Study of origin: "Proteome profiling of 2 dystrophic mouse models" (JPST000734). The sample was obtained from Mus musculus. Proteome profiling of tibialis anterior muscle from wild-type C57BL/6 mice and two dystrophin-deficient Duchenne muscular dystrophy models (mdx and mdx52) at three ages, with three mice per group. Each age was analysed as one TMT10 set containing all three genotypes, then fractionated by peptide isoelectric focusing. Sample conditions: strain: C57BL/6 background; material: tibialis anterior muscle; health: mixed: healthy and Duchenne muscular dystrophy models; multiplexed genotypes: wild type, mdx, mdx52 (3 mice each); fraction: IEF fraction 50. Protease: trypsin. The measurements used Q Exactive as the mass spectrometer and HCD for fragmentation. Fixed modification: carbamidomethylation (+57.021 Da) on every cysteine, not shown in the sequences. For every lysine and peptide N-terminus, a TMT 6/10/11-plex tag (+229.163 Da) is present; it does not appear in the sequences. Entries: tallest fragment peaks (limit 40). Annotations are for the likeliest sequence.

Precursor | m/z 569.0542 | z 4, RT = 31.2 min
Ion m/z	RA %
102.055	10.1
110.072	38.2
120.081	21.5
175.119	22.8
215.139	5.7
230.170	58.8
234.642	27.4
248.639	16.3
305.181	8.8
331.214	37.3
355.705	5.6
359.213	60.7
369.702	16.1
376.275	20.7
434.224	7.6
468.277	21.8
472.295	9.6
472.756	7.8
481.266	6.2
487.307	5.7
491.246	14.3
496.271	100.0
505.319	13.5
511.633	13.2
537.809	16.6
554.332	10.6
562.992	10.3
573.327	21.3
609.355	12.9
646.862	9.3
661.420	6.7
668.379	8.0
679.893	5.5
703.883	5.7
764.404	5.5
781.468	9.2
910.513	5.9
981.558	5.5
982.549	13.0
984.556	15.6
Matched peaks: 496.271 -> b2, 359.213 -> b1, 230.170 -> cleaved tag, 110.072 -> imm. H, 331.214 -> y3²⁺, 175.119 -> y1, 468.277 -> a2, 120.081 -> imm. F, 573.327 -> y8²⁺, 537.809 -> y7²⁺, 248.639 -> b2²⁺, 369.702 -> b4²⁺, 491.246 -> b6²⁺, 609.355 -> b3, 102.055 -> imm. E, 646.862 -> y9²⁺, 305.181 -> b3²⁺, 472.756 -> y6-NH3²⁺, 434.224 -> b5²⁺, 661.420 -> y3, 481.266 -> y6²⁺, 703.883 -> y10²⁺, 487.307 -> internal-KE
Top candidate: EHLEENFAIQGDKER - 99%
PTMs: only the fixed ones
Explained intensity: 74%
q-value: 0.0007
Protein: PH and SEC7 domain-containing protein 3 (Psd3, Q2PFD7)
Organism: Mus musculus
Observed mass: 2272.188 Da